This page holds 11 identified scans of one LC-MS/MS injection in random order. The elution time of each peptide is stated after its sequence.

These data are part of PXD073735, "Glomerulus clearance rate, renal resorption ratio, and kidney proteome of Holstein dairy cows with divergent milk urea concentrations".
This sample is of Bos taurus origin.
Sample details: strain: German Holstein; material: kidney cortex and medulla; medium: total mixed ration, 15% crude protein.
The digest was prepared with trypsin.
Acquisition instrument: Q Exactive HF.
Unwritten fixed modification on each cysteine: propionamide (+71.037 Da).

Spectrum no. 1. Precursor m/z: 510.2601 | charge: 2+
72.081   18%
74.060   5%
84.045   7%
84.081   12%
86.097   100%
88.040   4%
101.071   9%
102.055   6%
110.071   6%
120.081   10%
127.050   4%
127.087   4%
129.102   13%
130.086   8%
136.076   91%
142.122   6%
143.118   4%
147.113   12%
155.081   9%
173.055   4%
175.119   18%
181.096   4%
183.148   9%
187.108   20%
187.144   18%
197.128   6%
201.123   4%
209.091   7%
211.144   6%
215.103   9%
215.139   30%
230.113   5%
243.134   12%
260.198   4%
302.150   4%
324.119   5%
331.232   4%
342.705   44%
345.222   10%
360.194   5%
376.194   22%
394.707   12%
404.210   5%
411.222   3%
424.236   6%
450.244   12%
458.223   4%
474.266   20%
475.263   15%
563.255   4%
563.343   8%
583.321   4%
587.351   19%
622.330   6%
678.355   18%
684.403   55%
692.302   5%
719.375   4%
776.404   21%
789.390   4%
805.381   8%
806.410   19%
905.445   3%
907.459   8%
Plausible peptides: {"GDYPLEAVR": "90%", "[Gln->pyro-Glu]-QPDLDHALK": "10%"}
Fragment ions (first sequence): immonium V 72.08; immonium E-H2O 84.05; immonium L/I 86.10; immonium D 88.04; immonium E 102.06; immonium Y 136.08; b2 173.06; y1 175.12; internal PL-CO 183.15; internal PL 211.14; y6^2+ 342.71; y3 345.22; internal PLEA 411.22; y7^2+ 424.24; y4 474.27; y5 587.35; y6 684.40
Likely also present: LEGPFVGSGR (2+, m/z 509.77): b2 243.13; y4 376.19; y5 475.26; y6 622.33; y8 776.40; y9 905.45
Eluted at 47.7 min

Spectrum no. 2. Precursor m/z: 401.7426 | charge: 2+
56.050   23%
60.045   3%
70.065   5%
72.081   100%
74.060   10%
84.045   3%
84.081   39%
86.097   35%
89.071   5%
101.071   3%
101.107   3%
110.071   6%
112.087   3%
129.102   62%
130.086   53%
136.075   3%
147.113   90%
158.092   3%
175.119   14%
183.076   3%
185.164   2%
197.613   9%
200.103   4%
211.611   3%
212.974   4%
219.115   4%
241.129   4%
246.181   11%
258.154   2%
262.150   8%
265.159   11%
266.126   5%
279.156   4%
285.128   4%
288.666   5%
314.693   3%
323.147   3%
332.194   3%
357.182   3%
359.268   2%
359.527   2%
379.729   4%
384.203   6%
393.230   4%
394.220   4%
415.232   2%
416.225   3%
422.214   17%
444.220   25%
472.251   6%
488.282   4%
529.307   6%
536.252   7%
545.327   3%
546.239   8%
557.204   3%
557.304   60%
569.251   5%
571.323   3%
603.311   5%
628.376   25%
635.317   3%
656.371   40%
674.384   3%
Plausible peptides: {"TRGELVK": "85%"}
Fragment ions: immonium V 72.08; a1 74.06; immonium E-H2O 84.05; immonium K-NH3 84.08; immonium L/I 86.10; immonium K 101.11; immonium R-NH3 112.09; y1-H2O 129.10; y1-NH3 130.09; y1 147.11; b2-NH3 241.13; y2 246.18; b2 258.15; b5^2+ 279.16; y3 359.27; precursor-NH3^2+ 393.23; a4 416.23; b4 444.22; a5 529.31; y5 545.33; b5 557.30; a6 628.38; b6 656.37
Eluted at 13.7 min

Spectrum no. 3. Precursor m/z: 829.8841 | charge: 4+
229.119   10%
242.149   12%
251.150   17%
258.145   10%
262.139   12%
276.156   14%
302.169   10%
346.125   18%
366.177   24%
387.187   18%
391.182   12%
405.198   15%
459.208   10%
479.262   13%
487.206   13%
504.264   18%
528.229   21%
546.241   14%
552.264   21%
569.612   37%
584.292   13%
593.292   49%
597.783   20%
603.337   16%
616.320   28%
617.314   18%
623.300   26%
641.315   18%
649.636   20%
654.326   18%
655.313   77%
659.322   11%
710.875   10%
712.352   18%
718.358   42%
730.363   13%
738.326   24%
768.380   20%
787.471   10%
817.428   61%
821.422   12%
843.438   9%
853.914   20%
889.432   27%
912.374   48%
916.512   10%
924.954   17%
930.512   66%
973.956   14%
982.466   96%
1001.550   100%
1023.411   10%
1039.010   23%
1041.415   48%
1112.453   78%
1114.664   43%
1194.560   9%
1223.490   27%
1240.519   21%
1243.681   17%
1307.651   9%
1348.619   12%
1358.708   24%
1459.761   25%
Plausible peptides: {"HIDIHPENTHILDGNAADLQAECDAFEEK": "99%"}
Fragment ions: internal ID 229.12; internal LQ 242.15; b2 251.15; y2-H2O 258.15; y2 276.16; b3 366.18; y3-H2O 387.19; y3 405.20; b4 479.26; y4 552.26; b15^3+ 569.61; b16^3+ 593.29; b10^2+ 597.78; b5 616.32; y5 623.30; b11^2+ 654.33; b18^3+ 655.31; b12^2+ 710.88; y6 738.33; b13^2+ 768.38; b15^2+ 853.91; b16^2+ 889.43; y7 912.37; b17^2+ 924.95; b18-NH3^2+ 973.96; b18^2+ 982.47; y8-H2O 1023.41; b19^2+ 1039.01; y8 1041.42; y9 1112.45; b10 1194.56; y10-NH3 1223.49; y10 1240.52; b11 1307.65
Likely also present: SLTDELALVDVLEDK (2+, m/z 830.44): y2 262.14; b3 302.17; y3 391.18; y4 504.26; b5 546.24; y5 603.34; b6 659.32; y6 718.36; b7 730.36; y7 817.43; y8 930.51; y9 1001.55; y11 1243.68; y12 1358.71
Eluted at 85.3 min

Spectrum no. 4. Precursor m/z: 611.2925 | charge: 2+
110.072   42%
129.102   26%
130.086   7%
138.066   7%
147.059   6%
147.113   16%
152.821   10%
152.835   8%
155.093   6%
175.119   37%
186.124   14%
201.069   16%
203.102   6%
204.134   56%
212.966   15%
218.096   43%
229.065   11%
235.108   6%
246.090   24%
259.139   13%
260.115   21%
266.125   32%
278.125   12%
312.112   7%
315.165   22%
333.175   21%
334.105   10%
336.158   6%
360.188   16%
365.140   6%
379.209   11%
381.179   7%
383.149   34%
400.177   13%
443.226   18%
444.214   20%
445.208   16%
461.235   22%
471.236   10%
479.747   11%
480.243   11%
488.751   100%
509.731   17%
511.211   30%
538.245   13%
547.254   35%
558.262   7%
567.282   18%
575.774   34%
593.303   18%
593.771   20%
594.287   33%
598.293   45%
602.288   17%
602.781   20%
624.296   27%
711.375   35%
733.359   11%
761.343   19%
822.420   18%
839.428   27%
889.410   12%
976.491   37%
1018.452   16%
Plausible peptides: {"ACHQLHQEGK": "99%"}
Fragment ions: immonium H 110.07; y1-H2O 129.10; y1-NH3 130.09; y1 147.11; y2-H2O 186.12; y2 204.13; a2 218.10; b2 246.09; internal HQ 266.13; internal CH 312.11; y3-H2O 315.17; y3 333.18; b3-H2O 365.14; internal HQL 379.21; b6^2+ 381.18; b3 383.15; y4-H2O 443.23; y4-NH3 444.21; b7^2+ 445.21; y4 461.24; y8-H2O^2+ 479.75; y8-NH3^2+ 480.24; y8^2+ 488.75; b8^2+ 509.73; b4 511.21; b9^2+ 538.25; y9^2+ 575.77; y5 598.29; precursor-H2O^2+ 602.29; precursor-NH3^2+ 602.78; b5 624.30; y6 711.38; a6 733.36; b6 761.34; y7 839.43; b7 889.41; y8 976.49; b8 1018.45
Eluted at 8.6 min

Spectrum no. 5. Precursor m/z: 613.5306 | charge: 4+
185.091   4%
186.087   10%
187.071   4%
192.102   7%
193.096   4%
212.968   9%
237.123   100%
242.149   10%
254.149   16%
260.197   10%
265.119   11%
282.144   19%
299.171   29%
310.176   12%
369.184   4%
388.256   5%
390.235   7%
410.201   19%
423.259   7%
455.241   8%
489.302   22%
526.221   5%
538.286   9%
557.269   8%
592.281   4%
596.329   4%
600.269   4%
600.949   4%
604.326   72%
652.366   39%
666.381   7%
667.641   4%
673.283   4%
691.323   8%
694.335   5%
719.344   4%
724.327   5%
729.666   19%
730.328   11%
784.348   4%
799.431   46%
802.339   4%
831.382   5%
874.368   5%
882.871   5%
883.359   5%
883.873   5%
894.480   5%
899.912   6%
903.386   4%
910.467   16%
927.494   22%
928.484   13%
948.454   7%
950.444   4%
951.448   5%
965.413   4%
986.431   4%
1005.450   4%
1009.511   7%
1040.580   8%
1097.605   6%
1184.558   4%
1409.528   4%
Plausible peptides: {"TYDATTHFETTCDDIKDIYK": "99%"}
Fragment ions: a2 237.12; b2 265.12; y2 310.18; y6^2+ 390.24; y3 423.26; y4 538.29; y9^2+ 592.28; y5 666.38; y16^3+ 667.64; y17^3+ 691.32; y18^3+ 729.67; y13^2+ 831.38; y7 894.48; y14^2+ 899.91; y15^2+ 950.44; y8 1009.51
Likely also present: QGIQFYTQLK (2+, m/z 613.33): b2 186.09; y2 260.20; b3 299.17; y3 388.26; y4 489.30; y5 652.37; y6 799.43; y7 927.49; y8 1040.58
Eluted at 61.0 min

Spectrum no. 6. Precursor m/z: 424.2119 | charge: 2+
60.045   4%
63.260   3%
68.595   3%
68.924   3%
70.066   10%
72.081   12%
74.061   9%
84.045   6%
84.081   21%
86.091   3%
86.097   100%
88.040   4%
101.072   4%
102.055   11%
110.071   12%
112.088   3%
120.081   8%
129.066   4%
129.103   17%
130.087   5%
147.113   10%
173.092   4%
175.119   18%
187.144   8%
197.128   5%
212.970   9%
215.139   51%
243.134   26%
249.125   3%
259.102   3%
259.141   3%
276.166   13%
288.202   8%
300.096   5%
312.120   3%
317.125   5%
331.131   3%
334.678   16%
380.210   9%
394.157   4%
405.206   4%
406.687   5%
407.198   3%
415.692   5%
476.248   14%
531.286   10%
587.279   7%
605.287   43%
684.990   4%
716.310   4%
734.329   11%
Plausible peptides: {"LEEAETR": "99%"}
Fragment ions: immonium T 74.06; immonium E-H2O 84.05; immonium L/I 86.10; immonium E 102.06; immonium R-NH3 112.09; y1 175.12; a2 215.14; b2 243.13; y2-NH3 259.14; y2 276.17; y3 405.21; precursor-NH3^2+ 415.69; y4 476.25; y5-H2O 587.28; y5 605.29; y6-H2O 716.31; y6 734.33
Eluted at 13.0 min

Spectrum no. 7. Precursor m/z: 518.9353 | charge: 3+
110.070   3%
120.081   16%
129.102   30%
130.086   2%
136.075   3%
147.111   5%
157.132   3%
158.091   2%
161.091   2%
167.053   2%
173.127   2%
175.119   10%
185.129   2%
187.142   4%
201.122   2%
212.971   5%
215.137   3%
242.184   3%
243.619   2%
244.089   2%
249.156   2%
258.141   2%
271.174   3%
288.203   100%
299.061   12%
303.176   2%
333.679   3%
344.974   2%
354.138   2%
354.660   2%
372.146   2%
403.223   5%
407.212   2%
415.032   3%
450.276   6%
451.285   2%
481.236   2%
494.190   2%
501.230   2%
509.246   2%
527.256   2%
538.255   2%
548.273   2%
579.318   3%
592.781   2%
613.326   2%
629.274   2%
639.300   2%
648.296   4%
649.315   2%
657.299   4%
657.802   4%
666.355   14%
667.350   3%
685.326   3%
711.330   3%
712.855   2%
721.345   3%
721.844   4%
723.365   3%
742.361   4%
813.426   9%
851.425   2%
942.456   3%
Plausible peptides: {"LKENQEFSEFRK": "99%"}
Fragment ions: immonium F 120.08; y1-H2O 129.10; y1-NH3 130.09; y1 147.11; b2 242.18; y5^2+ 333.68; internal ENQ-H2O 354.14; internal ENQ 372.15; y6^2+ 407.21; y3 450.28; y11^3+ 481.24; y8-NH3^2+ 527.26; y4 579.32; y9^2+ 592.78; b5 613.33; y10-H2O^2+ 648.30; y5-NH3 649.32; y10^2+ 657.30; y10^2+ isotope 657.80; y5 666.36; y11^2+ 721.35; y11^2+ isotope 721.84; b6 742.36; y6 813.43; y7 942.46
Eluted at 37.2 min

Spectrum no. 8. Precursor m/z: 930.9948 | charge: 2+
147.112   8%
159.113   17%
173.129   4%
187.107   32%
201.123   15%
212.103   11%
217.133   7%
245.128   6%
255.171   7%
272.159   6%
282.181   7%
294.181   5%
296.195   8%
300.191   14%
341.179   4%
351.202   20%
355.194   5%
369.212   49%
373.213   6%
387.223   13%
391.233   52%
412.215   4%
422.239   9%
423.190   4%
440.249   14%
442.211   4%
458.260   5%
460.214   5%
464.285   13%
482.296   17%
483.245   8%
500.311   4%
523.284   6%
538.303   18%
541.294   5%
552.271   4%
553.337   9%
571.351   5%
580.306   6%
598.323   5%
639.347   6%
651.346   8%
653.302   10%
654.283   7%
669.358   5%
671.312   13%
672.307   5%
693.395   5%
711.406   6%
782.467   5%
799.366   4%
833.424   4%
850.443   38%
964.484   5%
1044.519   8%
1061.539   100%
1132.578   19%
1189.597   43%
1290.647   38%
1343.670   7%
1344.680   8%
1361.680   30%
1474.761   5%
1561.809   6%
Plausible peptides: {"SVISLATGAPNPNTFPFK": "99%"}
Fragment ions: y1 147.11; a2 159.11; internal IS-CO 173.13; b2 187.11; internal IS 201.12; internal PN 212.10; internal FP-CO 217.13; internal FP 245.13; internal SLA 272.16; b3-H2O 282.18; y2 294.18; b3 300.19; b4-H2O 369.21; b4 387.22; y3 391.23; internal PNTF 460.21; b5-H2O 482.30; b5 500.31; y4 538.30; b6-H2O 553.34; y5 639.35; internal PNPNTF 671.31; b8-H2O 711.41; y7-NH3 833.42; y7 850.44; y8 964.48; y9-NH3 1044.52; y9 1061.54; y10 1132.58; y11 1189.60; y12 1290.65; y13-H2O 1343.67; y13-H2O isotope 1344.68; y13 1361.68; y14 1474.76; y15 1561.81
Eluted at 82.9 min

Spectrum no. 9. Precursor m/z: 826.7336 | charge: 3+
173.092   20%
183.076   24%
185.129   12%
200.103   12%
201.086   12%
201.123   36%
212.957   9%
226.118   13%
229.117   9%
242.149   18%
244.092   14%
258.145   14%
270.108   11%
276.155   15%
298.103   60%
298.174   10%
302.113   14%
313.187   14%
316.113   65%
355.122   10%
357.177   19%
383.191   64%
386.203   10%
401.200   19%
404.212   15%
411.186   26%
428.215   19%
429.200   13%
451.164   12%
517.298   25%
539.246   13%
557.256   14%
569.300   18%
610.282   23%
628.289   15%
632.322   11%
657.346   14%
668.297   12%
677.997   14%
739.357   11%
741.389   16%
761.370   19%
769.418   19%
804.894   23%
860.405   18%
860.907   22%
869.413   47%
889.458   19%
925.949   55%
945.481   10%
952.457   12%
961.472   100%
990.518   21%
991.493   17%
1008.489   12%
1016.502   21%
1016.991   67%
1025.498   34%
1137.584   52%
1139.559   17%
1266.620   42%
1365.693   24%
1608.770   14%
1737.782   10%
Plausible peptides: {"EADIQAIENEVEFTKEDIQEK": "99%"}
Fragment ions: a2 173.09; b2-H2O 183.08; internal AI 185.13; internal QA 200.10; b2 201.09; internal DI-CO 201.12; internal DI 229.12; internal IQ 242.15; internal EN 244.09; y2-H2O 258.15; y2 276.16; b3-H2O 298.10; internal IQA 313.19; b3 316.11; internal DIQ 357.18; y3-H2O 386.20; a4 401.20; y3 404.21; b4-H2O 411.19; internal ADIQ 428.22; b4 429.20; y4 517.30; b5-H2O 539.25; b5 557.26; y9^2+ 569.30; b6-H2O 610.28; b6 628.29; y5 632.32; y12-NH3^2+ 739.36; b7 741.39; y6 761.37; y13^2+ 804.89; y14-H2O^2+ 860.41; y14-NH3^2+ 860.91; y14^2+ 869.41; y7 889.46; y15^2+ 925.95; y16-H2O^2+ 952.46; y16^2+ 961.47; y8 990.52; y17-H2O^2+ 1016.50; y17-NH3^2+ 1016.99; y17^2+ 1025.50; y9 1137.58; y19^2+ 1139.56; y10 1266.62; y11 1365.69; y13 1608.77
Eluted at 82.3 min

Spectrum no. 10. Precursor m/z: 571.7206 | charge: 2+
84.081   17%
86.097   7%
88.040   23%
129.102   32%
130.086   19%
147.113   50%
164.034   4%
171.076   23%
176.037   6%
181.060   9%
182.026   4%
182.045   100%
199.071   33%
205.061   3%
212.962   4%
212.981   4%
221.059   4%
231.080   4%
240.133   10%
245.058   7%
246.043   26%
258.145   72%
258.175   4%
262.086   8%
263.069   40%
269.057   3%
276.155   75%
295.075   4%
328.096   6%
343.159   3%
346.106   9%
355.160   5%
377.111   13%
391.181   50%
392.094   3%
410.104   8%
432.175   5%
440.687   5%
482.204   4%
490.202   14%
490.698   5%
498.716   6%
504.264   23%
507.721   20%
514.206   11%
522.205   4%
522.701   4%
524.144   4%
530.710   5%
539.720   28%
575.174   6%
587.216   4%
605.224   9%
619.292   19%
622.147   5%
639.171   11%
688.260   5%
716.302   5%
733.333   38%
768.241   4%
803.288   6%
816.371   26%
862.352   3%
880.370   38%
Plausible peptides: {"DM[Oxidation]M[Oxidation]NDIDEK": "99%"}
Fragment ions: immonium K-NH3 84.08; immonium L/I 86.10; a1 88.04; y1-H2O 129.10; y1-NH3 130.09; y1 147.11; b2-CH4SO 199.07; b2-H2O 245.06; y2-H2O 258.15; internal M[Oxidation]N 262.09; b2 263.07; y2 276.16; internal M[Oxidation]M[Oxidation] 295.08; internal NDI 343.16; b3-CH4SO 346.11; internal M[Oxidation]ND 377.11; y3 391.18; b3-H2O 392.09; b3 410.10; y7-NH3^2+ 432.18; y7^2+ 440.69; y8-CH4SO^2+ 482.20; y4 504.26; y8^2+ 514.21; b4 524.14; precursor-CH4SO^2+ 539.72; b5-CH4SO 575.17; y5 619.29; b5-NH3 622.15; b5 639.17; b6-CH4SO 688.26; y6-NH3 716.30; y6 733.33; b7-CH4SO 803.29; y7-CH4SO 816.37; y7-H2O 862.35; y7 880.37
Eluted at 15.4 min

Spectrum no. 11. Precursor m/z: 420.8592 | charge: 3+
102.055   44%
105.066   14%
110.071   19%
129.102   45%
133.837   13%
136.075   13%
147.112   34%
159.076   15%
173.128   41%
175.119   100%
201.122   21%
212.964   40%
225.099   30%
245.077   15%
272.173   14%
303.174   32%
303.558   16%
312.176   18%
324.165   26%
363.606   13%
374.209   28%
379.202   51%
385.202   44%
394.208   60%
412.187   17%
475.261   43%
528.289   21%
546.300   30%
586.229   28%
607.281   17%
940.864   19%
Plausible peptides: {"SHVM[Oxidation]DEATAQR": "99%"}
Fragment ions: immonium E 102.06; immonium H 110.07; y1 175.12; b2 225.10; y2 303.17; b3 324.17; y3 374.21; y4 475.26; y5-H2O 528.29; y5 546.30; b5 586.23
Eluted at 12.7 min